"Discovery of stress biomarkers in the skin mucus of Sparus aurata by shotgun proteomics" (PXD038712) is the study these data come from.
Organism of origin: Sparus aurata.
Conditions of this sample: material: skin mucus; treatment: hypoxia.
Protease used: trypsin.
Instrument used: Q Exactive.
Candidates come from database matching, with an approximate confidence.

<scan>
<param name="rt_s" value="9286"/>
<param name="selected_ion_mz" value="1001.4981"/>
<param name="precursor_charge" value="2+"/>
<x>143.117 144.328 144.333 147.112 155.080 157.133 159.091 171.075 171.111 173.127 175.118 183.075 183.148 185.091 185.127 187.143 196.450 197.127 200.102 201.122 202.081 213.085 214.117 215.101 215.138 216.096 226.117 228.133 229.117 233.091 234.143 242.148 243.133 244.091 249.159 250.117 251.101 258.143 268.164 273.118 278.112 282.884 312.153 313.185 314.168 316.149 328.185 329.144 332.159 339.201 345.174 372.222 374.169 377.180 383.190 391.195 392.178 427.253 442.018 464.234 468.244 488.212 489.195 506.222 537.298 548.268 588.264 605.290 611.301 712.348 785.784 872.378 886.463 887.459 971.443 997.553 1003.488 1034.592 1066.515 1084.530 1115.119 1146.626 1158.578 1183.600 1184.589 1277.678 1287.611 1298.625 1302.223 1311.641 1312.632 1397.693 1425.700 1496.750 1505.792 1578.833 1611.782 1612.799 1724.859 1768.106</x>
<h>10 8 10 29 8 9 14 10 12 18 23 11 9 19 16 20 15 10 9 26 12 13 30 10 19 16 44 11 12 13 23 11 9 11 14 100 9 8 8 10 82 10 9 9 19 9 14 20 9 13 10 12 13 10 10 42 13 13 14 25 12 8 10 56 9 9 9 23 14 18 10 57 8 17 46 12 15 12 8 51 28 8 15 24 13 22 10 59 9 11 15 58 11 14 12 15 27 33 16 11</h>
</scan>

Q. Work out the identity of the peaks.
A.
m/z 147.112: y1+ +K
m/z 234.143: y2+ +S
m/z 464.234: y4+ +TE
m/z 611.301: y5+ +F
m/z 712.348: y6+ +T
m/z 872.378: y7+ +C(+57.02)
m/z 971.443: y8+ +V
m/z 1084.530: y9+ +L
m/z 1183.600: y10+ +V
m/z 1298.625: y11+ +D
m/z 1397.693: y12+ +V
m/z 1496.750: y13+ +V
m/z 1611.782: y14+ +D
m/z 1724.859: y15+ +L
m/z 278.112: b2+ +NY
m/z 391.195: b3+ +L
m/z 506.222: b4+ +D
m/z 605.290: b5+ +V
m/z 345.174: y3-H2O+
m/z 1066.515: y9-H2O+
m/z 374.169: b3-NH3+
m/z 488.212: b4-H2O+
m/z 489.195: b4-NH3+
m/z 588.264: b5-NH3+
m/z 250.117: a2+
m/z 201.122: int. LD-CO
m/z 215.101: int. DV
m/z 229.117: int. LD
m/z 314.168: int. DVV
m/z 328.185: int. LDV
m/z 392.178: int. YLD
m/z 427.253: int. LDVV
m/z 1612.799: y14+ iso1

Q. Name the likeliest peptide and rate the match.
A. NYLDVVDVLVC(+57.02)TFTESK, confident, 99%